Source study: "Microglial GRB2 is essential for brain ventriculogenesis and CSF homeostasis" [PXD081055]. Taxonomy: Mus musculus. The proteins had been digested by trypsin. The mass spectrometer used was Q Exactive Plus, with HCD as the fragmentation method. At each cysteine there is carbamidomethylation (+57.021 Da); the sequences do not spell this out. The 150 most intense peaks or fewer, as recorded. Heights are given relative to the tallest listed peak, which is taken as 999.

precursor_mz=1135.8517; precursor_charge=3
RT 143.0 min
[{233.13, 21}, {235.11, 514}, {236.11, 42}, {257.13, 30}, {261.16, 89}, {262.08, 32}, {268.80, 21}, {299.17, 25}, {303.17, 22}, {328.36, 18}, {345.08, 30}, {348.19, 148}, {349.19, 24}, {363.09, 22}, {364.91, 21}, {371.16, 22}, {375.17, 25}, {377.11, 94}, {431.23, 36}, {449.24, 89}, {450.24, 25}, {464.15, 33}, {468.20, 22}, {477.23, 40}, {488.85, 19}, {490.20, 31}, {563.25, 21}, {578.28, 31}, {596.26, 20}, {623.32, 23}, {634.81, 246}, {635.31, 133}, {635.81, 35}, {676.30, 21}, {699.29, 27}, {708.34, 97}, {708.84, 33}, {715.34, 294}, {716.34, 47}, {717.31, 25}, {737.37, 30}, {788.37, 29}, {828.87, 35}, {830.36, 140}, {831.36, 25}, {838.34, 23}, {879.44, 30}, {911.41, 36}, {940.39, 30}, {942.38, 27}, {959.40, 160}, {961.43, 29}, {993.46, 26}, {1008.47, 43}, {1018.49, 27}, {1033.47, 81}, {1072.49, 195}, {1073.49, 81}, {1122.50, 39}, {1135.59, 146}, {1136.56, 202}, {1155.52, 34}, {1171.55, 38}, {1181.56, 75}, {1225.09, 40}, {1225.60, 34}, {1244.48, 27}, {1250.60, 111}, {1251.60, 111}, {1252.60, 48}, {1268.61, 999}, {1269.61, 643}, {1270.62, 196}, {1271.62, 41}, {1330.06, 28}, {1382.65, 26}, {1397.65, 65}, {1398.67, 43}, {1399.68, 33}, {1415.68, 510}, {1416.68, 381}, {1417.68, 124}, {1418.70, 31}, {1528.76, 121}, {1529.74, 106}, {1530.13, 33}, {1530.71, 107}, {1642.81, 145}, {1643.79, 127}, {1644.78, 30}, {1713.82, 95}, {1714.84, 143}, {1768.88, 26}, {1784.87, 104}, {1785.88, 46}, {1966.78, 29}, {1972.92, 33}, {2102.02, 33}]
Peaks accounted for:
- 235.11: b2
- 236.11: b2 isotope
- 257.13: int. AAN
- 261.16: y2
- 262.08: int. TC
- 299.17: int. ANI
- 345.08: int. CDS-H2O
- 348.19: b3
- 349.19: b3 isotope
- 363.09: int. CDS
- 375.17: int. ITC
- 377.11: int. TCD
- 431.23: b4-H2O
- 449.24: b4
- 450.24: b4 isotope
- 477.23: y4
- 490.20: int. ITCD
- 578.28: y5
- 634.81: y11++
- 635.31: y11++ isotope
- 708.34: y12++
- 708.84: y12++ isotope
- 715.34: y6
- 716.34: y6 isotope
- 830.36: y7
- 940.39: b8-H2O
- 942.38: y8-NH3
- 959.40: y8
- 1072.49: y9
- 1073.49: y9 isotope
- 1171.55: y10
- 1250.60: y11-H2O
- 1251.60: y11-H2O isotope
- 1252.60: y11-H2O 2nd isotope
- 1268.61: y11
- 1269.61: y11 isotope
- 1270.62: y11 2nd isotope
- 1271.62: y11 3rd isotope
- 1397.65: y12-H2O
- 1415.68: y12
- 1416.68: y12 isotope
- 1417.68: y12 2nd isotope
- 1528.76: y13
- 1642.81: y14
- 1713.82: y15
- 1784.87: y16
- 1785.88: y16 isotope
- 1972.92: y18
- 2102.02: y19
Candidate: AYITCDSFSSATESTAANIFPVLEDHTSENK
Reliability: 0.99
Lower-ranked matches: -
Mods: only the fixed ones
Chemical formula: C146H221N37O55S
Intensity explained: 76%
Bond coverage: 19 of 30
Measured neutral mass: 3404.533 Da